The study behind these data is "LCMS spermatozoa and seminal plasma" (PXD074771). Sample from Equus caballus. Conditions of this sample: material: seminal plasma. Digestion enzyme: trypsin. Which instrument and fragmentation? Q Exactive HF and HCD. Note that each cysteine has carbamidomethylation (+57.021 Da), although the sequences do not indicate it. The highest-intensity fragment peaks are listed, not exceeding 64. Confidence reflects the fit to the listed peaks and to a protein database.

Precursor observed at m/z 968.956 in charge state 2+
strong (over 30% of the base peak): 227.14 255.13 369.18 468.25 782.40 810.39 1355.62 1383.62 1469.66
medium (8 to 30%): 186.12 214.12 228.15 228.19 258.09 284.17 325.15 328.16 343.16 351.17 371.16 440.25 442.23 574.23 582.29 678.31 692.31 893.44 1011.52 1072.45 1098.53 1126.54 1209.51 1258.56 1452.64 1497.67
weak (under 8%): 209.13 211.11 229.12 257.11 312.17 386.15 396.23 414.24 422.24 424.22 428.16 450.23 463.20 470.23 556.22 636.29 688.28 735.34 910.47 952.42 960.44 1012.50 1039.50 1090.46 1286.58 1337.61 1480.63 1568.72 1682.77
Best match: (+26.02)-EVNVNPCSTQPCQLHK
Confidence: 85%
Alternatives: other (15%)
Mods: an acetaldehyde adduct on the N-terminus | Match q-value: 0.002 | Species: Equus caballus | Observed mass: 1935.897 Da
Peak labels: y2 = 284.17; y6 = 782.40; y7 = 910.47; y8 = 1011.52; y9 = 1098.53; y10 = 1258.56; y11 = 1355.62; y11^2 = 678.31; y12 = 1469.66; y12^2 = 735.34; y13 = 1568.72; y14 = 1682.77; b2 = 255.13; b3 = 369.18; b4 = 468.25; b5 = 582.29; y7-NH3 = 893.44; y11-H2O = 1337.61; y12-NH3 = 1452.64; b3-H2O = 351.17; b4-H2O = 450.23; a2 = 227.14; a4 = 440.25; precursor-NH3^2 = 960.44; internal-VN-CO = 186.12; internal-VN = 214.12; internal-PC = 258.09; internal-NVN = 328.16; internal-QPC = 386.15; internal-PCSTQ = 574.23; internal-PCQLH = 636.29